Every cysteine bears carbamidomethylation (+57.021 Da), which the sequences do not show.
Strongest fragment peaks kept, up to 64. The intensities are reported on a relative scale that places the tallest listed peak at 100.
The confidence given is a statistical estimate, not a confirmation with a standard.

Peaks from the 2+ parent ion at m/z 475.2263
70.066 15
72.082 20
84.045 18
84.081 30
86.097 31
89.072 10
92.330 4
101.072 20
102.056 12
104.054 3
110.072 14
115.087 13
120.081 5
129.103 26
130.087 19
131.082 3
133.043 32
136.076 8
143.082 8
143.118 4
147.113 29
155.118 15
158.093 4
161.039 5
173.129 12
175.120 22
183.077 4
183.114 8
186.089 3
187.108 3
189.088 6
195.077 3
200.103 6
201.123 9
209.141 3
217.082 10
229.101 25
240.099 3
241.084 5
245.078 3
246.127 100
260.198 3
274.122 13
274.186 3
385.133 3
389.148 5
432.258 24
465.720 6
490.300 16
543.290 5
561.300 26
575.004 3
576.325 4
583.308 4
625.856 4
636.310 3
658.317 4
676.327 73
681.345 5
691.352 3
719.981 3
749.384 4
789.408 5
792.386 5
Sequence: CLDVSNNK
Probability correct: 95%
Modifications: only the fixed ones
Molecular formula: C37H64N12O15S
Error: +4.8 ppm
Intensity explained: 53%
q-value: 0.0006
From protein: NALP-beta (Nlrp4d, Q66X24)
Residues whose order the peaks leave open: V4-N7
Peaks accounted for:
* 246.127 = a2
* 676.327 = y6
* 133.043 = a1
* 86.097 = imm(L/I)
* 84.081 = imm(K-NH3)
* 147.113 = y1
* 561.300 = y5
* 129.103 = y1-H2O
* 72.082 = imm(V)
* 130.087 = y1-NH3
* 274.122 = b2
* 389.148 = b3
* 789.408 = y7
* 543.290 = y5-H2O
* 658.317 = y6-H2O
* 187.108 = int. VS

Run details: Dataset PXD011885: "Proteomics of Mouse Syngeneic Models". Species sampled: Mus musculus. Enzymatic digestion was performed using trypsin. Instrument: Q Exactive, HCD.